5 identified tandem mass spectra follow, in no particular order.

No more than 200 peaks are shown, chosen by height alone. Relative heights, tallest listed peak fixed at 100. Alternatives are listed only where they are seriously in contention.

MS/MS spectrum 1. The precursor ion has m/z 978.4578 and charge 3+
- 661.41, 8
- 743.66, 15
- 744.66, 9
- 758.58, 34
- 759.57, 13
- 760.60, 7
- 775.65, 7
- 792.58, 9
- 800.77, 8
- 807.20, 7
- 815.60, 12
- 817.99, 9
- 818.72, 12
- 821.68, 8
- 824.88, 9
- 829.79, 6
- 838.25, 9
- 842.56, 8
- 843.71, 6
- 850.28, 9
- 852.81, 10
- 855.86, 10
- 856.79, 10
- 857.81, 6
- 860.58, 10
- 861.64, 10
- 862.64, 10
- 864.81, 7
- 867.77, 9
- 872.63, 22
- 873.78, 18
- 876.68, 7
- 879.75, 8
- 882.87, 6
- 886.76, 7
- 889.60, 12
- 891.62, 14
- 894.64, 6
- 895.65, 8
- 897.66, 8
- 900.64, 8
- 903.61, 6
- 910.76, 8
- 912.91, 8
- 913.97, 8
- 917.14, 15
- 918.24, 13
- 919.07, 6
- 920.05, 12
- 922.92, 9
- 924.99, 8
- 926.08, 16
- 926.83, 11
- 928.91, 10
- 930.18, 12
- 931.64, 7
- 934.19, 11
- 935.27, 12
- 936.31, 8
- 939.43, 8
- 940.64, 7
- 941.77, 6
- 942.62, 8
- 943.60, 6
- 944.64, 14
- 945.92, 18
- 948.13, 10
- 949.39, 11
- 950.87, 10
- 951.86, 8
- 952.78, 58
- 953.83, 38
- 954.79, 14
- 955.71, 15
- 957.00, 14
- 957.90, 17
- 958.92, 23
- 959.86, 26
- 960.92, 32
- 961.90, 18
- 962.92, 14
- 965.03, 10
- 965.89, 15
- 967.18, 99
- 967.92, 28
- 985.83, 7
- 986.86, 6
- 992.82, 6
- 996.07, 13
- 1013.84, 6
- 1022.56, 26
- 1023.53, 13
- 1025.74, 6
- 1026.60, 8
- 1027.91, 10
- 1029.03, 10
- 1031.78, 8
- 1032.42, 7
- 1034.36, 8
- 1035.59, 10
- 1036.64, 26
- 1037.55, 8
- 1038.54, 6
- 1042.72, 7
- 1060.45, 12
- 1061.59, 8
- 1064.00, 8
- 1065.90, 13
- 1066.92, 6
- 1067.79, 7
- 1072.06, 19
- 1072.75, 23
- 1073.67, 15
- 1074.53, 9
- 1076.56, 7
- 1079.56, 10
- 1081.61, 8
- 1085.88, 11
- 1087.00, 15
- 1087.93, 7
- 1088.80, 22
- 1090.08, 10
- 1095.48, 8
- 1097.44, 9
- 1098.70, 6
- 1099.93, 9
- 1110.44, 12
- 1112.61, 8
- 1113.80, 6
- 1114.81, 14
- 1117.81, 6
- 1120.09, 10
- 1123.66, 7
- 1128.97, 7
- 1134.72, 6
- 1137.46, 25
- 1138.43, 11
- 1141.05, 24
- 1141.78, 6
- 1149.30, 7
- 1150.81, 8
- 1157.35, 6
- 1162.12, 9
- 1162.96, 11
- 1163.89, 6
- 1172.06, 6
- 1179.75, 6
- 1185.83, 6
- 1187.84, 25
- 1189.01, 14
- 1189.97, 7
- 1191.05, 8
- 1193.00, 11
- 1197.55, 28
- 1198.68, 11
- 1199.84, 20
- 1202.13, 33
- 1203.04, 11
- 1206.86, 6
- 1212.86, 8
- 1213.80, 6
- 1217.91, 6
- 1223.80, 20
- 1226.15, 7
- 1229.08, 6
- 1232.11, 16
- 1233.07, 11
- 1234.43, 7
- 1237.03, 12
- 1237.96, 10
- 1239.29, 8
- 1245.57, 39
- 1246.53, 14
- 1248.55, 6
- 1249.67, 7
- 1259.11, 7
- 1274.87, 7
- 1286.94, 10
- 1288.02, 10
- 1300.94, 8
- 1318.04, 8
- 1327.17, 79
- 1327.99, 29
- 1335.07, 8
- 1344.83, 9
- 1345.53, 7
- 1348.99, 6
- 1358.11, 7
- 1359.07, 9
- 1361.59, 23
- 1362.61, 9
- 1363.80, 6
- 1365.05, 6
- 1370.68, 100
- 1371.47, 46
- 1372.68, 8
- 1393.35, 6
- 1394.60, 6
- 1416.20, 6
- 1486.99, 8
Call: GHSYSEMVNESIIEAVDSLNPFMHAR
Conf.: fairly high, 90%
Other contenders: none
Assignments:
758.58	y6
872.63	y7
1072.75	y9
1187.84	y10
1286.94	y11
1486.99	y13
900.64	y16(2+)
1245.57	y22(2+)
1134.72	b10
1088.80	b20(2+)
1344.83	b24(2+)
661.41	y5 or b6
1137.46	y20(2+) or b21(2+)
759.57	y6 13C
1073.67	y9 13C
1189.01	y10 13C
1288.02	y11 13C

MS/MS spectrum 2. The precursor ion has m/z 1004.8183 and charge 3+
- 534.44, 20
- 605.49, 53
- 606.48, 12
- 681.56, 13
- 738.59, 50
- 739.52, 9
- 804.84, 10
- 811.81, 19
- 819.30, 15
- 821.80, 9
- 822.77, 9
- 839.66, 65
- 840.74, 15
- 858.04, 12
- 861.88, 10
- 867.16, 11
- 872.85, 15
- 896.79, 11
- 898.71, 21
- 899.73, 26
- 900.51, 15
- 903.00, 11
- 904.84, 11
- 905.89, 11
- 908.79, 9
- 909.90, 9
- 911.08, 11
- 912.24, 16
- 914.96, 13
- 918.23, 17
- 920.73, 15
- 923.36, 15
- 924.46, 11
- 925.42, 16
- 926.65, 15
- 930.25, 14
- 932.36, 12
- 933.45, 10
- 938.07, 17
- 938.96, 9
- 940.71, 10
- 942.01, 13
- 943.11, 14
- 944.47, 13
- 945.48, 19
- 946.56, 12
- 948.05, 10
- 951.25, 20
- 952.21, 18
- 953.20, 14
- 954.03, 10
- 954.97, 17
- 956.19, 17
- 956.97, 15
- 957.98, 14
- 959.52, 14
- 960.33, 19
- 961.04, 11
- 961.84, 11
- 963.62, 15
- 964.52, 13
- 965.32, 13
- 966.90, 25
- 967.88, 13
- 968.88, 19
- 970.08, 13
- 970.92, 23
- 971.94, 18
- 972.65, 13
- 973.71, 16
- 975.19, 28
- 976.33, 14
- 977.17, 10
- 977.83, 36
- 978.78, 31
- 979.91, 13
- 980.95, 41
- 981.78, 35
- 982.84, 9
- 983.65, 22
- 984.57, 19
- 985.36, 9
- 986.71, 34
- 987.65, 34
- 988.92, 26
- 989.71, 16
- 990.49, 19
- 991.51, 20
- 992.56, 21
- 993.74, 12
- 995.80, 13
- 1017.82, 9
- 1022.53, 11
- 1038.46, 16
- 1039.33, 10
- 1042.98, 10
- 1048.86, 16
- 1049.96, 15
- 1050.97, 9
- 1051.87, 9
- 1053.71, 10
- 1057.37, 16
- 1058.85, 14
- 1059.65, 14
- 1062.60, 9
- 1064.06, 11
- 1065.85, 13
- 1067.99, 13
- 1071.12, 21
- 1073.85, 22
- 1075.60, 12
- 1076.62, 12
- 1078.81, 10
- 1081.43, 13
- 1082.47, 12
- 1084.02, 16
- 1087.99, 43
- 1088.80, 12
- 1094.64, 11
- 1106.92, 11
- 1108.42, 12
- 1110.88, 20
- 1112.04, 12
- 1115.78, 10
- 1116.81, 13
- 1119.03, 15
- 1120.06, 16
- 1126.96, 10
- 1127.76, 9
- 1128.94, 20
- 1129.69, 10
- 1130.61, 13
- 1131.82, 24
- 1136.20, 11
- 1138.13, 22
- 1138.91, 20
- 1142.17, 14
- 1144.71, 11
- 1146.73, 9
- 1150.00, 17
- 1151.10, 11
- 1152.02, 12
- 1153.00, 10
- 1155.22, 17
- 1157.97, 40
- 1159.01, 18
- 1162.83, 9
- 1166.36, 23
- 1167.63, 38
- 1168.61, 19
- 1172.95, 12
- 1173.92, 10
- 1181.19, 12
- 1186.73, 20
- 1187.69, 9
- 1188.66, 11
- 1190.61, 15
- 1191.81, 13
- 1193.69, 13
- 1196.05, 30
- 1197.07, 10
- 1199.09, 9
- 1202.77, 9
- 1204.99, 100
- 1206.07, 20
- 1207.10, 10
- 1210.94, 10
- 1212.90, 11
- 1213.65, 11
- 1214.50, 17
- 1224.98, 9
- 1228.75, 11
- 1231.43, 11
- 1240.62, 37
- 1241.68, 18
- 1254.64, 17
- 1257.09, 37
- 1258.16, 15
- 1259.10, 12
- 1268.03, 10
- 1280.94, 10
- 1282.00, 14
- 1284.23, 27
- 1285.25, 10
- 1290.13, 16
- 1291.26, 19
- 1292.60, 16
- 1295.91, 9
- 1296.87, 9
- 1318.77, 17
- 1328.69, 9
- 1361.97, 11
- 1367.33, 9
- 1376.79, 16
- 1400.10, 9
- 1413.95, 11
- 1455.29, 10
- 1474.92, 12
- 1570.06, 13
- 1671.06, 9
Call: NFPFVPGLEGM(+15.99)GVIEELGDGVTGFSSGQR
Conf.: fairly high, 90%
Other contenders: none
Assignments:
534.44	y5
681.56	y6
738.59	y7
839.66	y8
995.80	y10
1167.63	y12
904.84	y18(2+)
1204.99	y24(2+)
605.49	b5
1474.92	b14
1087.99	b21(2+)
1157.97	b23-H2O(2+)
606.48	b5 13C
739.52	y7 13C
840.74	y8 13C
1168.61	y12 13C

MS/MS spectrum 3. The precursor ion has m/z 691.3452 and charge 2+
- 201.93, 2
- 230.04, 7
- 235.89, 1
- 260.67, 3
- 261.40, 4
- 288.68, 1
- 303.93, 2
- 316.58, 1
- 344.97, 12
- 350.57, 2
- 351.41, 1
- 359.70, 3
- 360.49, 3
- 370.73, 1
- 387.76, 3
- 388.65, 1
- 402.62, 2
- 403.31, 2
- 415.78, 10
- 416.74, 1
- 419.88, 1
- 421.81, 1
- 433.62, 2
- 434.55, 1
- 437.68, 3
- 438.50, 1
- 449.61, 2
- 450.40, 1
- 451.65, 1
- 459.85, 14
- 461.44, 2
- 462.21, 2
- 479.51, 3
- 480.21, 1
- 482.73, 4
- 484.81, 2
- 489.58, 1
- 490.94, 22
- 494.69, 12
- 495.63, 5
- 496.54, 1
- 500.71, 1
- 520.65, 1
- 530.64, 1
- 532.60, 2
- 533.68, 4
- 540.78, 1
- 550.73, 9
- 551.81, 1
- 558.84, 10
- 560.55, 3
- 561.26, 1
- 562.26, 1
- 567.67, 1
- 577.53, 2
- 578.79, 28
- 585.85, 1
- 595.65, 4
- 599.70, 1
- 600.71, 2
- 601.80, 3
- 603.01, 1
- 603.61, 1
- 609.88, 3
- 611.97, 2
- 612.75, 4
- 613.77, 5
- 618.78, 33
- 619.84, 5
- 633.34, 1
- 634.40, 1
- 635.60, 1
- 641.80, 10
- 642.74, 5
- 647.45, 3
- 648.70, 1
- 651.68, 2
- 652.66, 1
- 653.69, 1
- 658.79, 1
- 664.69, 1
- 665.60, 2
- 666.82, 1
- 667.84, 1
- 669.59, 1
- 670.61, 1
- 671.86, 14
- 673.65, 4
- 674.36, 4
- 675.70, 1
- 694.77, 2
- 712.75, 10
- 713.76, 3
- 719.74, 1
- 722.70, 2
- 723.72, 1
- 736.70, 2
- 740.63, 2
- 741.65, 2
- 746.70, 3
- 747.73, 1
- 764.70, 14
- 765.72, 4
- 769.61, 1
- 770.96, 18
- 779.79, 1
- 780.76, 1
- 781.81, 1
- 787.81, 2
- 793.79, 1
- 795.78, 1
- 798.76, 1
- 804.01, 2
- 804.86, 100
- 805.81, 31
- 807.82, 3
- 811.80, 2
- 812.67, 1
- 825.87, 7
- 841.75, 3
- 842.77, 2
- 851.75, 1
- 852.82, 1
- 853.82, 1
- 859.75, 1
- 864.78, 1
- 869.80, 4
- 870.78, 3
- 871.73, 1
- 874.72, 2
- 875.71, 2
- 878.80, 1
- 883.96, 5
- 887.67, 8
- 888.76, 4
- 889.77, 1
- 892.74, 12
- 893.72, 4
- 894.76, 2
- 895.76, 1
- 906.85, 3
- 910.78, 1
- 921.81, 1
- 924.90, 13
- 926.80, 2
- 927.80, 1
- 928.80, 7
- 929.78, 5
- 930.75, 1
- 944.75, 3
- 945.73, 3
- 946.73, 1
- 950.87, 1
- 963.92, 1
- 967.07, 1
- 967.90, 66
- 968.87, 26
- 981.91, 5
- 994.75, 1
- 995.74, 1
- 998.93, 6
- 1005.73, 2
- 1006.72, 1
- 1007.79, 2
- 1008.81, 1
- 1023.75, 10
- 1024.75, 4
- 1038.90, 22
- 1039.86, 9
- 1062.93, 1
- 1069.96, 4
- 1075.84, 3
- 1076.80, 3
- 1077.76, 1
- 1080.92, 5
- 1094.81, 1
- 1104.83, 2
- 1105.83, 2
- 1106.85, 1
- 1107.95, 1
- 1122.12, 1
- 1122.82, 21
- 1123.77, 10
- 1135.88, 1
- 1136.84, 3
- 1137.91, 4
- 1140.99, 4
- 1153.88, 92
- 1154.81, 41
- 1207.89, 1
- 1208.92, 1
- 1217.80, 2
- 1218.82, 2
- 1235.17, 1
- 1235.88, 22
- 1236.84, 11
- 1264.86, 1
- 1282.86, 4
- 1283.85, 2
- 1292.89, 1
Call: VEDAYWQMVIK
Conf.: high, 99%
Other contenders: none
Assignments:
359.70	y3
618.78	y5
804.86	y6
967.90	y7
1038.90	y8
1153.88	y9
1282.86	y10
764.70	b6
892.74	b7
1023.75	b8
1122.82	b9
1235.88	b10
1136.84	y9-NH3
560.55	b5-H2O
746.70	b6-H2O
1104.83	b9-H2O
619.84	y5 13C
747.73	b6-H2O 13C
765.72	b6 13C
805.81	y6 13C
893.72	b7 13C
968.87	y7 13C
1024.75	b8 13C
1039.86	y8 13C
1123.77	b9 13C
1154.81	y9 13C
1236.84	b10 13C
1283.85	y10 13C

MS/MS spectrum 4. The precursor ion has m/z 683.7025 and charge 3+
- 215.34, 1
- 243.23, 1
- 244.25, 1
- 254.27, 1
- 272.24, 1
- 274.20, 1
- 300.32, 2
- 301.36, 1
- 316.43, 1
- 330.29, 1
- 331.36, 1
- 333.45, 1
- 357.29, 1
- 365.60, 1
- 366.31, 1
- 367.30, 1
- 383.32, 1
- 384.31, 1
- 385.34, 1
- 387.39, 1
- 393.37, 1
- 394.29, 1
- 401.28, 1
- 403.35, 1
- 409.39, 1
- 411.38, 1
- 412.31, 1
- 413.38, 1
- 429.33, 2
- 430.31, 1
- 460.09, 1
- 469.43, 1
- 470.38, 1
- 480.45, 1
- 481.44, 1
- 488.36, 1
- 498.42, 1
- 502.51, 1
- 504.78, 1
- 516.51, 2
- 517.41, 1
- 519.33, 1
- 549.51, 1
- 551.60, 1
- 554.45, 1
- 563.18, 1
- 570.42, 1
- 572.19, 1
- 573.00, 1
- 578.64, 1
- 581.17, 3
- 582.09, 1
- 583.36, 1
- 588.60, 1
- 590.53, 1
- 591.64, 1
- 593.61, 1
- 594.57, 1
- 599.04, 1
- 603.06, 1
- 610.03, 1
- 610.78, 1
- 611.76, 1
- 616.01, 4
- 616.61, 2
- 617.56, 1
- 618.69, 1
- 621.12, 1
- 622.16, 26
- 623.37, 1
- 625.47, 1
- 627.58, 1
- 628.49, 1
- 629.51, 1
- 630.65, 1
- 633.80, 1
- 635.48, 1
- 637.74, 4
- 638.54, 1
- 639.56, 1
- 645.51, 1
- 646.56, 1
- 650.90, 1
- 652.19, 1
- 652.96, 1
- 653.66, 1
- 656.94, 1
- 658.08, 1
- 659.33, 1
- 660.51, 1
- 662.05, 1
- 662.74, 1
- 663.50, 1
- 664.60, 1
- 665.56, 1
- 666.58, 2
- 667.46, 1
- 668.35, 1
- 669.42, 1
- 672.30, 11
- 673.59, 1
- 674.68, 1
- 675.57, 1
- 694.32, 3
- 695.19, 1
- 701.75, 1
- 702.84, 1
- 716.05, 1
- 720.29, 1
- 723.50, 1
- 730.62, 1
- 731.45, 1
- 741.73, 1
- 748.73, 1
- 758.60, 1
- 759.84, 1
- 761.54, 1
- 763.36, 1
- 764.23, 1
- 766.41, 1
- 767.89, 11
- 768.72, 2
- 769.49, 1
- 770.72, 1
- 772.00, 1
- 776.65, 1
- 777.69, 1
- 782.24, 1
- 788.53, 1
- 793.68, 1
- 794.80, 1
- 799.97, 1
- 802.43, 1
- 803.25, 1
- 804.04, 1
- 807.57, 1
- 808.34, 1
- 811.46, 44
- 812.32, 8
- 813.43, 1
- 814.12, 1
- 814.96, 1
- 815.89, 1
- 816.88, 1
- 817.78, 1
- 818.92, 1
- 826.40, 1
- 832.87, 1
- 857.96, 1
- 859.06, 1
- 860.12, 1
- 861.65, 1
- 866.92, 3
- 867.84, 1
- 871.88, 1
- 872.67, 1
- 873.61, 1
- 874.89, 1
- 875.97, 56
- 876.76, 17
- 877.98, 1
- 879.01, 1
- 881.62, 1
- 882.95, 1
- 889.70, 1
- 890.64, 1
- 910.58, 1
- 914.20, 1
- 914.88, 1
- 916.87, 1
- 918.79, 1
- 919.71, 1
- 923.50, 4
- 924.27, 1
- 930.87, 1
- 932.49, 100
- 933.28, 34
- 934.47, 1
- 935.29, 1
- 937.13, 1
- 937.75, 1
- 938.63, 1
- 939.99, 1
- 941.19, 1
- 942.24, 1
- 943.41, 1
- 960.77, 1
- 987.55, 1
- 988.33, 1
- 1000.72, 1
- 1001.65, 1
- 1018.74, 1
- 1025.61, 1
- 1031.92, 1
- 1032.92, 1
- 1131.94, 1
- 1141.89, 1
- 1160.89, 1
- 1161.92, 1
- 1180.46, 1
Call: GELESFLIEITSHIFSVK
Conf.: fairly high, 90%
Other contenders: none
Assignments:
581.17	y10(2+)
637.74	y11(2+)
694.32	y12(2+)
767.89	y13(2+)
875.97	y15(2+)
932.49	y16(2+)
622.16	y16(3+)
429.33	b4
616.01	y16-H2O(3+)
430.31	b4 13C

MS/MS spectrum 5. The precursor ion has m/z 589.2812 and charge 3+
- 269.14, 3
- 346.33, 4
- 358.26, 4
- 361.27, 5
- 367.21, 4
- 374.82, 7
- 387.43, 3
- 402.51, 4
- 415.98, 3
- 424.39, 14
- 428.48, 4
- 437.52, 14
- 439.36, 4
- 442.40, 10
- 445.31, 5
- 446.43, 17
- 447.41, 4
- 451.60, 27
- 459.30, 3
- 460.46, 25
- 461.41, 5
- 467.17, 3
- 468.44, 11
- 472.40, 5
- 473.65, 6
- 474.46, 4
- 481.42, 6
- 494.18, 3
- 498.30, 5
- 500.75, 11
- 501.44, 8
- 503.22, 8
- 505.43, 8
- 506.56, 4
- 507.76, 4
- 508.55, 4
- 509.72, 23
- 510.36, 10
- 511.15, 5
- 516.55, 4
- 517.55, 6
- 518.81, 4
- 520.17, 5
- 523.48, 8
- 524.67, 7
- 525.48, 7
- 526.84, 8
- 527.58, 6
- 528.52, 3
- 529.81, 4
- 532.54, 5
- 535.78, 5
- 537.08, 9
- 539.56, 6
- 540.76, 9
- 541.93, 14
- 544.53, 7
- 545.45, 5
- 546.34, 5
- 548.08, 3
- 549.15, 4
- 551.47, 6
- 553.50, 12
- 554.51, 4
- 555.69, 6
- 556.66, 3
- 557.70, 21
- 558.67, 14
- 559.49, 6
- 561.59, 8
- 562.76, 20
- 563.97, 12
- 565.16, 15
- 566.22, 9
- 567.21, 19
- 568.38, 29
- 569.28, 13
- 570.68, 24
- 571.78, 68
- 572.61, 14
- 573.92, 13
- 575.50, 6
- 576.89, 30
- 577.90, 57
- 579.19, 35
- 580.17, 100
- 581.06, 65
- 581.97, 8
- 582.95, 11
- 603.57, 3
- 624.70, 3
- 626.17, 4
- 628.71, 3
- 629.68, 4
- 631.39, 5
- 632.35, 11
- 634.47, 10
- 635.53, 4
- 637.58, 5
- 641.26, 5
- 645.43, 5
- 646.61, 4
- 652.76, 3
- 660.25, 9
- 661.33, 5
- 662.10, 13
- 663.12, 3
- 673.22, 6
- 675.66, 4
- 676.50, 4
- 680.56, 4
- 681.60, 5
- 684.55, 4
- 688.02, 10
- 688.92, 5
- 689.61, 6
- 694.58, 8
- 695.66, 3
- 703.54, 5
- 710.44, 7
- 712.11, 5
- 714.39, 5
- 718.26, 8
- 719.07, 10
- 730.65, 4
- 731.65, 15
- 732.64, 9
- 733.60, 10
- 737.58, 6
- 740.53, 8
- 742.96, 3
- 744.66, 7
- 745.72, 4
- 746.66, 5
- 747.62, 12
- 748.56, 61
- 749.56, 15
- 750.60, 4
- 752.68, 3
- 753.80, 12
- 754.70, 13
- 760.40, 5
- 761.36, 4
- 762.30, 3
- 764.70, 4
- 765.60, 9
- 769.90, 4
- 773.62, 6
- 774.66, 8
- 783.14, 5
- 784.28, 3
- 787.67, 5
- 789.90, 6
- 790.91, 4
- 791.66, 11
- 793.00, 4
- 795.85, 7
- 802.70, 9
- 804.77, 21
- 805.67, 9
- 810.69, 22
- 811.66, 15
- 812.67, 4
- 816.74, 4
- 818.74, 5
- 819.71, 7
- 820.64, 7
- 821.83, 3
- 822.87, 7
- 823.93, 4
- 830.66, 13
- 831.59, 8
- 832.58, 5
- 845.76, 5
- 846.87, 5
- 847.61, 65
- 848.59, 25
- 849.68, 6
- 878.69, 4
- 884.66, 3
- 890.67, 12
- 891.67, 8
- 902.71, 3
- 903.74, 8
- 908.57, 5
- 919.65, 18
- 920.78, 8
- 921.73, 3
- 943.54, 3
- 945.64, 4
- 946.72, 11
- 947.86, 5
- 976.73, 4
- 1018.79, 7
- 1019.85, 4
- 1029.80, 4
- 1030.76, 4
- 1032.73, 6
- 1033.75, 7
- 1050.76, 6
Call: KTGAEVM(+15.99)SVVNEDENK
Conf.: high, 99%
Other contenders: none
Assignments:
505.43	y4
634.47	y5
748.56	y6
847.61	y7
946.72	y8
1033.75	y9
740.53	y13(2+)
733.60	b7
820.64	b8
919.65	b9
460.46	b9(2+)
1018.79	b10
567.21	b11(2+)
753.80	b14(2+)
810.69	b15(2+) or y15-H2O(2+)
635.53	y5 13C
749.56	y6 13C
821.83	b8 13C
848.59	y7 13C
920.78	b9 13C
947.86	y8 13C
1019.85	b10 13C

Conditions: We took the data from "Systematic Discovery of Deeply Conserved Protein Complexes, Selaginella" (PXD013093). The sample was sourced from Selaginella moellendorffii. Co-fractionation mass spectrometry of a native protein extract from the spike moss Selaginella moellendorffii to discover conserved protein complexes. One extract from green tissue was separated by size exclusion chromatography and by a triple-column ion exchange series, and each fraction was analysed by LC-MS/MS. The peptides come from proteins digested with trypsin. Mass spectrometer: Orbitrap Fusion Lumos. Fragment tolerance: 0.5 m/z.